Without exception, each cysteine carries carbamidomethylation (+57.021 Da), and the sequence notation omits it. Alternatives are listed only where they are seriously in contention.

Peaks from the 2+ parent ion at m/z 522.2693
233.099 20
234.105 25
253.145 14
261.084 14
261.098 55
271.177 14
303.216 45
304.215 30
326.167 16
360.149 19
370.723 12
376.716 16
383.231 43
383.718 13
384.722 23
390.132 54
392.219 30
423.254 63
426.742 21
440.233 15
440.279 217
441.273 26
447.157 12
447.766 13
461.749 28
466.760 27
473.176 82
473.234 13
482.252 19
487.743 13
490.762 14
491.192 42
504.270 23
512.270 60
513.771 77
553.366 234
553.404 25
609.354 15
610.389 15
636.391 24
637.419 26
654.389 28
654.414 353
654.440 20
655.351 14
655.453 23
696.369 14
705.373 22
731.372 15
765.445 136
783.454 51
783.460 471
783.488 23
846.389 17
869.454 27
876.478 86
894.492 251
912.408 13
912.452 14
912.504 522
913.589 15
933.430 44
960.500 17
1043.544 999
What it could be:
1. MEETLHKR, 99%
Formula: C43H74N14O14S; Calculated monoisotopic mass: 1042.5230 Da; Bonds covered: 6 of 7; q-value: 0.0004; Organism: Arabidopsis thaliana; Precursor neutral mass: 1042.524 Da
Annotation: {"303.22": "y2", "440.28": "y3", "553.37": "y4", "654.41": "y5", "783.45": "y6", "912.50": "y7", "261.10": "b2", "390.13": "b3", "491.19": "b4", "423.25": "y3-NH3", "765.45": "y6-H2O", "383.23": "y6-H2O²⁺", "383.72": "y6-NH3²⁺", "894.49": "y7-H2O", "473.18": "b4-H2O", "233.10": "a2", "1043.54": "prec", "473.23": "internal-EETL"}

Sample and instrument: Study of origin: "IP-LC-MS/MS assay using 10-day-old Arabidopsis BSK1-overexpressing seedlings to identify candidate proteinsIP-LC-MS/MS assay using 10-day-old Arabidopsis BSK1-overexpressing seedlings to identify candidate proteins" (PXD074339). Species of origin: Arabidopsis thaliana. Sample conditions: material: seedlings; time: 10 days; extract: anti-GFP immunoprecipitation. Cleaved with trypsin. The mass spectrometer used was timsTOF Pro, with CID as the fragmentation method.